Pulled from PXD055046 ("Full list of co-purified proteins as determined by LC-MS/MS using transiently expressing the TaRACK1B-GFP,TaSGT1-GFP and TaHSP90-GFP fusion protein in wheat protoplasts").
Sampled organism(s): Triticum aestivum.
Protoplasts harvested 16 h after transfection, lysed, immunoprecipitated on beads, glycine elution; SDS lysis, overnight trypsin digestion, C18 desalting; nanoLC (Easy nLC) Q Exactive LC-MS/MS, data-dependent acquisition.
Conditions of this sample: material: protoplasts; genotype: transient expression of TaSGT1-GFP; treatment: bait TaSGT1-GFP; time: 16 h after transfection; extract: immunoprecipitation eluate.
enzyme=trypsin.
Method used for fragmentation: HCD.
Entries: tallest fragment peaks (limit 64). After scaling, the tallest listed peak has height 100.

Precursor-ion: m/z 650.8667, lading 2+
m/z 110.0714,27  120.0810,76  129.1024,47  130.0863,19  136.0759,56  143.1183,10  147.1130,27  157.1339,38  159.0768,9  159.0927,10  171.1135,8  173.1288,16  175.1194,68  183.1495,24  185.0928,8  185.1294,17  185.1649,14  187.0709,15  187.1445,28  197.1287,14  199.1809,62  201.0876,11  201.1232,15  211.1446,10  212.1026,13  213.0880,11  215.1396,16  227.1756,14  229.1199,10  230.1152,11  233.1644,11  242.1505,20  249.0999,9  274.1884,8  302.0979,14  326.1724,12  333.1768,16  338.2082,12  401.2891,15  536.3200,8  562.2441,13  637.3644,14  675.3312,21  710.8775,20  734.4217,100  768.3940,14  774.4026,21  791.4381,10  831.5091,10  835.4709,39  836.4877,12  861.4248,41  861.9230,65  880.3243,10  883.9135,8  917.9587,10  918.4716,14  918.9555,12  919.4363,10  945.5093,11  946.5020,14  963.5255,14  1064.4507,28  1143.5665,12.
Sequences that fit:
#1 (-17.03)-QLLQTPTYVVR - 0.99
Mods: cyclisation to pyroglutamate on the N-terminus; Theoretical neutral mass: 1299.7187 Da; Explained intensity: 26%; Cleavages seen: 7 of 10; Neutral mass: 1299.719 Da; Stretches of unproven order: Q1-L3, Y8-V9
Ion assignments: imm. Y (136.0759); y1 (175.1194); a2 (197.1287); y2 (274.1884); b3 (338.2082); y4 (536.3200); y5 (637.3644); y6 (734.4217); y7 (835.4709); y8-H2O (945.5093); y8-NH3 (946.5020); y8 (963.5255)